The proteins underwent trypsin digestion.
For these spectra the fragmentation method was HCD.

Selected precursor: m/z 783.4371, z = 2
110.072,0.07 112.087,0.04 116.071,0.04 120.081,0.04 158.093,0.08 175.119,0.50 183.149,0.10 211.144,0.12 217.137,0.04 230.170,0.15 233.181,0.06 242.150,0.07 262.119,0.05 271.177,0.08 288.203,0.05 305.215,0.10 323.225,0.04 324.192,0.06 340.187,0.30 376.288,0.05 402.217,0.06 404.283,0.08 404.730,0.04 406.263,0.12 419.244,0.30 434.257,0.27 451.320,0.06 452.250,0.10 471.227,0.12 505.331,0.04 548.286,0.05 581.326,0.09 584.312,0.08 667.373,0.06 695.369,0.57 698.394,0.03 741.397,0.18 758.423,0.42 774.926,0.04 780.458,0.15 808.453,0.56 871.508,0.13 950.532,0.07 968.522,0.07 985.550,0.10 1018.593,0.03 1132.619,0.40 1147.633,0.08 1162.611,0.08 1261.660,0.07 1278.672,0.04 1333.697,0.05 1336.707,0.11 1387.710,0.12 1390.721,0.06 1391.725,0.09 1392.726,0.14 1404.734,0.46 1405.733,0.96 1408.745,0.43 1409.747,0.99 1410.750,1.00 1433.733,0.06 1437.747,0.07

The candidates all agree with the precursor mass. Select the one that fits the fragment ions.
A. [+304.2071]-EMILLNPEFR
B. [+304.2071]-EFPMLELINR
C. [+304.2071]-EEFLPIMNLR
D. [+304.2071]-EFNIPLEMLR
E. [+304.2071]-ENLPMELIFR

The answer is D, [+304.2071]-EFNIPLEMLR. b and y ions matched in the spectrum: 5 for A, 5 for B, 5 for C, 15 for D and 7 for E.

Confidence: near certain
Peak labels: 112.087 = imm. R-NH3 | 120.081 = imm. F | 158.093 = y1-NH3 | 175.119 = y1 | 271.177 = y2-NH3 | 288.203 = y2 | 305.215 = tag ion | 340.187 = int PLE | 402.217 = y3-NH3 | 406.263 = a1 | 419.244 = y3 | 434.257 = b1 | 471.227 = int PLEM | 548.286 = y4 | 581.326 = b2 | 584.312 = int PLEML | 667.373 = a3 | 695.369 = b3 | 741.397 = y6-NH3 | 758.423 = y6 | 774.926 = prec-NH3++ | 780.458 = a4 | 808.453 = b4 | 871.508 = y7 | 968.522 = y8-NH3 | 985.550 = y8 | 1018.593 = b6 | 1132.619 = y9 | 1147.633 = b7 | 1278.672 = b8